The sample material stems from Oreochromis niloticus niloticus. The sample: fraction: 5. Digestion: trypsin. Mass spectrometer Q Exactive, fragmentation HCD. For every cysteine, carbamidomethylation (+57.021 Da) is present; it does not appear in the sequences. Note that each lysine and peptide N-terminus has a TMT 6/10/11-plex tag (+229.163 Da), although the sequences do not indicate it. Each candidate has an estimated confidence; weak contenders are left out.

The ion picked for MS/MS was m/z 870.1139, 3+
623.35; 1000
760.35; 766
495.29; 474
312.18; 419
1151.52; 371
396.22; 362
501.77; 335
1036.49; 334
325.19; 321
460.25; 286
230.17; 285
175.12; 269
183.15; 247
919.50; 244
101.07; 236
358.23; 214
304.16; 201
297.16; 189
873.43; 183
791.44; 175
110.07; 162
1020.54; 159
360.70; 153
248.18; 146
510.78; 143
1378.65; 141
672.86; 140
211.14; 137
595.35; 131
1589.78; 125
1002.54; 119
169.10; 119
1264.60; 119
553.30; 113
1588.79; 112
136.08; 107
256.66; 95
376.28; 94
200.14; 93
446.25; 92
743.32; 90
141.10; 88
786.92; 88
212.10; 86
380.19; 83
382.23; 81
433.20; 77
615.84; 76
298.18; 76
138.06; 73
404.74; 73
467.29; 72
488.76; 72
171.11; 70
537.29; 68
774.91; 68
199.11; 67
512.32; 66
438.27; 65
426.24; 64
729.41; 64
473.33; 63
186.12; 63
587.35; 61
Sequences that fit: {"QHQPAQTPLNIDYIPTEEER": "99%"}
PTMs: only the fixed ones | Theoretical neutral mass: 2607.3132 Da | Precursor error: +2.6 ppm | Bonds covered: 16 of 19 | From protein: OCIA domain-containing protein 1 (ociad1, I3KNH0) | Taxon: Oreochromis niloticus | Residues whose order the peaks leave open: P8-L9, P15-E17
Annotated peaks:
y1	175.12
y2	304.16
y3	433.20
y6	760.35
y7	873.43
y8	1036.49
y9	1151.52
y10	1264.60
y11	1378.65
y13	1588.79
b1	358.23
b2	495.29
b3	623.35
b3++	312.18
b4++	360.70
b5	791.44
b5++	396.22
b6	919.50
b6++	460.25
b7	1020.54
b7++	510.78
b9++	615.84
b10++	672.86
b11++	729.41
b12++	786.92
y6-NH3	743.32
b7-H2O	1002.54
b7-H2O++	501.77
a2	467.29
a3	595.35
internal PA-CO	141.10
internal PA	169.10
internal TP-CO	171.11
internal PL-CO	183.15
internal TP	199.11
internal PL	211.14
internal QPA	297.16
internal PLN	325.19
internal TPLN	426.24
internal PLNI	438.27
internal PLNID	553.30
imm Q	101.07
imm H	110.07
imm Y	136.08
tag ion	230.17
y13 isotope	1589.78